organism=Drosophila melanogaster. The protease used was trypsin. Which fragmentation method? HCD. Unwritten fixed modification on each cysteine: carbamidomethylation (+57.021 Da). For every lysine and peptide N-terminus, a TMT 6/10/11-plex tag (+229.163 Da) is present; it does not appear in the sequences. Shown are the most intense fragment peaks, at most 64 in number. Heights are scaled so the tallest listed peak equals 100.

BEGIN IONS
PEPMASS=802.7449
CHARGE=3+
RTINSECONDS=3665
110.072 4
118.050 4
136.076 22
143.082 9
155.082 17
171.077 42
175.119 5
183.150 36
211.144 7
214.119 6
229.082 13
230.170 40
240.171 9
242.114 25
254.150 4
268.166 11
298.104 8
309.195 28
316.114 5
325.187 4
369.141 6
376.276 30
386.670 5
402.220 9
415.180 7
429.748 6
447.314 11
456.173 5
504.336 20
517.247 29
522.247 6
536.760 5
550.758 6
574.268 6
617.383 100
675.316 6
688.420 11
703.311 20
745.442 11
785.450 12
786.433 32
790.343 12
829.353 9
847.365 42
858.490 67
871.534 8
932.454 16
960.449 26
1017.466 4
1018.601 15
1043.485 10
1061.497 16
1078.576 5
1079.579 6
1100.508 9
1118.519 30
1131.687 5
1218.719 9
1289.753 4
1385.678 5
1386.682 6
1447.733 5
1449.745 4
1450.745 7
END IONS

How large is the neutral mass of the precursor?
Evaluating 3 × (m/z − 1.00728) gives 2405.213 Da.

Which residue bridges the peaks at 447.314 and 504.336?
Delta = 57.022; match: glycine (G) (residue mass 57.021).

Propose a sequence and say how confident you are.
GDDGESGLTGPIGYP[+15.9949]GAP[+15.9949]GAK
Match confidence: 0.90

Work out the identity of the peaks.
[(617.383, "y4"), (858.490, "y7"), (847.365, "b7"), (171.077, "internal P[+15.9949]G"), (230.170, "cleaved tag"), (183.150, "internal PI-CO"), (1118.519, "b10"), (376.276, "y1"), (517.247, "b3"), (309.195, "y4++"), (960.449, "b8"), (242.114, "internal P[+15.9949]GA"), (136.076, "immonium Y"), (504.336, "y3"), (703.311, "b5"), (155.082, "internal GP"), (932.454, "a8"), (1061.497, "b9"), (790.343, "b6"), (268.166, "internal GPI"), (745.442, "y6"), (447.314, "y2"), (688.420, "y5"), (1043.485, "b9-H2O"), (143.082, "internal P[+15.9949]G-CO"), (829.353, "b7-H2O"), (1100.508, "b10-H2O"), (402.220, "b2"), (211.144, "internal PI"), (574.268, "b4"), (1386.682, "b13 13C"), (429.748, "y7++"), (675.316, "a5"), (1079.579, "y9 13C"), (1078.576, "y9"), (1385.678, "b13"), (325.187, "internal GPIG")]

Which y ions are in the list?
y1, y2, y3, y4, y5, y6, y7 and y9.

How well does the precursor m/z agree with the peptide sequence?
theoretical_mz=802.7445; error=+0.5 ppm.

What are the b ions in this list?
b2, b3, b4, b5, b6, b7, b8, b9, b10 and b13.

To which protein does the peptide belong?
Viking, isoform A (vkg, Q9VMV5), residues 1023 to 1043.